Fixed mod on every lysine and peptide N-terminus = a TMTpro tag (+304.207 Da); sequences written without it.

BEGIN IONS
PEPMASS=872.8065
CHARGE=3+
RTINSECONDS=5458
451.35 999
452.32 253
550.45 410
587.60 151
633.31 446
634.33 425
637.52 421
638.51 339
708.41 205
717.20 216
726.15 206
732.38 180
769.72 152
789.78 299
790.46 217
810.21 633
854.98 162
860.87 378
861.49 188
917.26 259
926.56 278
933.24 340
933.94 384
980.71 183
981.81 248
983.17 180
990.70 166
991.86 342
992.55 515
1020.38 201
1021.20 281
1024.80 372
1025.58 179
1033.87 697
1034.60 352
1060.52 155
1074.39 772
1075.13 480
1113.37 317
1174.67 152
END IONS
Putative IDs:
1) EEEEFN(deam)TGPLSVLTQSVK (confidence 0.30)
2) EEEEFNTGPLSVLTQ(deam)SVK (confidence 0.15)
3) EEEEFNTGPLSVLTQSVK with an M+1 precursor (confidence 0.05)
Assigned peaks, assuming the first: 451.35 (y1+), 452.32 (y1+ M+1), 550.45 (y2+), 637.52 (y3+), 717.20 (y11++), 769.72 (b11++), 926.56 (b14++), 981.81 (b15-H2O++), 990.70 (b15++), 1033.87 (b16++)

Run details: The sample was obtained from Homo sapiens. Conditions of this sample: strain: HEK293T; material: cultured cells; extract: AHA-labelled newly synthesized proteins, streptavidin enrichment. Digested with trypsin. Setup: Orbitrap Fusion Lumos, CID. Fragment m/z values are accurate only to about 0.5.